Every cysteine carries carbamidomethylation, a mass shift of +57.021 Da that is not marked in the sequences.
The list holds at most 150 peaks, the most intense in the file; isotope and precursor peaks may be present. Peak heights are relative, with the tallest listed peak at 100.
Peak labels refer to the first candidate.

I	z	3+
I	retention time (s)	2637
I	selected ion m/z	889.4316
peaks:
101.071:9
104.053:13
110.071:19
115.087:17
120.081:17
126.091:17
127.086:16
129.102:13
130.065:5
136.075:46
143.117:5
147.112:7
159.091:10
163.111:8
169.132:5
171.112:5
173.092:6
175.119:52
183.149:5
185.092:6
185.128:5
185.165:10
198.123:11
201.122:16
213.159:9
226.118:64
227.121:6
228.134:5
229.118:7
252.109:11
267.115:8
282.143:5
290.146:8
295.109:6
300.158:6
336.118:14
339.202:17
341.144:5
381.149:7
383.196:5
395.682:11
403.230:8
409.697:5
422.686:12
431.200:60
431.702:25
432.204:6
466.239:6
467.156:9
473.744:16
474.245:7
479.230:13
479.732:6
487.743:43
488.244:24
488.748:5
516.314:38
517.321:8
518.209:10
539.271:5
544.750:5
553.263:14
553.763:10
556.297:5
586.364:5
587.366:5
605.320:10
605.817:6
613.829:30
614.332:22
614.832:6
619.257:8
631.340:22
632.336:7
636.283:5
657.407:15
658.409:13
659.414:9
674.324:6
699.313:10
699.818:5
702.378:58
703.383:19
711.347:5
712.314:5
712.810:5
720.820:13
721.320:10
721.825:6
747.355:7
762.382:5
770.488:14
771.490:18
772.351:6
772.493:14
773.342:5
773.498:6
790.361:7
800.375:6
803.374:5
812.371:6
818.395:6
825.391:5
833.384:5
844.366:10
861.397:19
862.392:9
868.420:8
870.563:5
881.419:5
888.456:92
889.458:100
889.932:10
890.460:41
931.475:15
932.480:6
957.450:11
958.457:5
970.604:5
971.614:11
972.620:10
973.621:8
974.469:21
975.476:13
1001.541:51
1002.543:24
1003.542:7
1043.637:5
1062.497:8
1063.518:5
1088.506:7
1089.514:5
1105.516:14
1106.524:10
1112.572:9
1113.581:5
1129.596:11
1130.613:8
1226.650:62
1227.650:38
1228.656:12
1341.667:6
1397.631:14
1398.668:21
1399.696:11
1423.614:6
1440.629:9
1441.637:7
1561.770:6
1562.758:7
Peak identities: {"175.12": "y1", "290.15": "y2", "403.23": "y3", "516.31": "y4", "631.34": "y5", "702.38": "y6", "1001.54": "y8", "1129.60": "y9", "1226.65": "y10", "613.83": "y10(2+)", "1341.67": "y11", "1561.77": "y13", "252.11": "b2", "381.15": "b3", "518.21": "b4", "619.26": "b5", "790.36": "b6", "395.68": "b6(2+)", "861.40": "b7", "431.20": "b7(2+)", "974.47": "b8", "487.74": "b8(2+)", "1105.52": "b9", "553.26": "b9(2+)", "1440.63": "b12", "720.82": "b12(2+)", "1112.57": "y9-17", "556.30": "y9-18(2+)", "605.32": "y10-17(2+)", "772.35": "b6-18", "844.37": "b7-17", "422.69": "b7-17(2+)", "957.45": "b8-17", "479.23": "b8-17(2+)", "544.75": "b9-17(2+)", "1423.61": "b12-17", "185.13": "int. AL", "198.12": "int. PQ-28", "201.12": "int. DL-28", "226.12": "int. PQ", "229.12": "int. DL", "267.12": "int. MY-28", "295.11": "int. MY", "300.16": "int. ADL", "336.12": "int. YGD", "339.20": "int. PQL", "341.14": "int. DPQ", "467.16": "int. MYGD", "711.35": "int. PQLWAD", "101.07": "imm Q", "104.05": "imm M", "110.07": "imm H", "136.08": "imm Y", "159.09": "imm W", "227.12": "int. PQ 13C", "431.70": "b7(2+) 13C", "432.20": "b7(2+) 13C2", "479.73": "b8-17(2+) 13C", "488.24": "b8(2+) 13C", "488.75": "b8(2+) 13C2", "517.32": "y4 13C", "553.76": "b9(2+) 13C", "605.82": "y10-17(2+) 13C", "614.33": "y10(2+) 13C", "614.83": "y10(2+) 13C2", "703.38": "y6 13C", "721.32": "b12(2+) 13C", "721.83": "b12(2+) 13C2", "958.46": "b8-17 13C", "975.48": "b8 13C", "1002.54": "y8 13C", "1003.54": "y8 13C2", "1106.52": "b9 13C", "1113.58": "y9-17 13C", "1227.65": "y10 13C", "1228.66": "y10 13C2", "1441.64": "b12 13C"}
Suggested sequence: NHEHTK[Carbamyl]ALMYGDPQLWADLLDR
P(correct): 90%
Mass error: +0.8 ppm | Matched intensity: 60% | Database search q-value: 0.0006 | Source protein: Uroporphyrinogen decarboxylase (hemE, O69861) | Residues the ladder does not order: N1-H2, Y10-G11, L15-W16

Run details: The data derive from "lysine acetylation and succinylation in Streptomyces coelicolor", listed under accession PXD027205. Species: Streptomyces coelicolor. Sample details: strain: M145; material: mycelium cells; medium: TSB with 50 mM glucose; time: log phase, 2 days. Proteins were digested with trypsin. Measured on Q Exactive HF-X (HCD).